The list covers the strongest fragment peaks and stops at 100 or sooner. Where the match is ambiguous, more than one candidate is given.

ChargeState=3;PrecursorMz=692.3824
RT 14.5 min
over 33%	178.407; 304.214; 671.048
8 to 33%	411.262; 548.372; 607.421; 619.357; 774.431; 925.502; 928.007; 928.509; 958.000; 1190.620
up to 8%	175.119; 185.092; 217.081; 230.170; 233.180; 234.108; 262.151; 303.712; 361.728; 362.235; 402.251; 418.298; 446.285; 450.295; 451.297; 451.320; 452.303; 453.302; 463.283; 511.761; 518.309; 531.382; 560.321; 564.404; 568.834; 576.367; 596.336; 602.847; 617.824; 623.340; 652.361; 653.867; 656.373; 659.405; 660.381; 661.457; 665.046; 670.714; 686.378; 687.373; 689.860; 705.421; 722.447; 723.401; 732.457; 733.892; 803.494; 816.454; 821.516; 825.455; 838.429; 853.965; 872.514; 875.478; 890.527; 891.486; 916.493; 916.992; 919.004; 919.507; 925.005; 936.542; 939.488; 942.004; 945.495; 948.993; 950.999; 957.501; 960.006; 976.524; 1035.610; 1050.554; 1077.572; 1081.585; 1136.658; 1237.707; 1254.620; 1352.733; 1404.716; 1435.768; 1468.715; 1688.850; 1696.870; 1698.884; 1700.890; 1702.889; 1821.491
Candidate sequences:
1) [TMTpro]-GTIM[Oxidation]DTTVDVDK[TMTpro]R | very strong
Elemental formula: C75[13C]14H153N19[15N]4O30S
Error: +1.4 ppm
Matched intensity: 51%
Backbone bonds with an ion: 12 of 12
Taxon: Homo sapiens
Measured neutral mass: 2074.125 Da
Residues whose order the peaks leave open: none
Peak assignments:
  175.12 y1
  607.42 y2
  304.21 y2++
  722.45 y3
  361.73 y3++
  821.52 y4
  411.26 y4++
  936.54 y5
  1035.61 y6
  518.31 y6++
  1136.66 y7
  568.83 y7++
  1237.71 y8
  619.36 y8++
  1352.73 y9
  362.24 b1
  463.28 b2
  576.37 b3
  723.40 b4
  838.43 b5
  1254.62 b9
  1468.72 b11
  705.42 y3-NH3
  560.32 y7-NH3++
  1435.77 y10-CH4SO
  1696.87 y12-NH3
  659.41 b4-CH4SO
  774.43 b5-CH4SO
  875.48 b6-CH4SO
  976.52 b7-CH4SO
  1190.62 b9-CH4SO
  1404.72 b11-CH4SO
  942.00 b12-H2O++
  548.37 a3
  671.05 prec-CH4SO+++
  686.38 prec-H2O+++

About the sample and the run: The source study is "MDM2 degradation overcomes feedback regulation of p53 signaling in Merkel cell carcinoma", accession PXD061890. Organism: Homo sapiens. The protease used was trypsin. The measurements used Orbitrap Fusion Lumos as the mass spectrometer and HCD for fragmentation.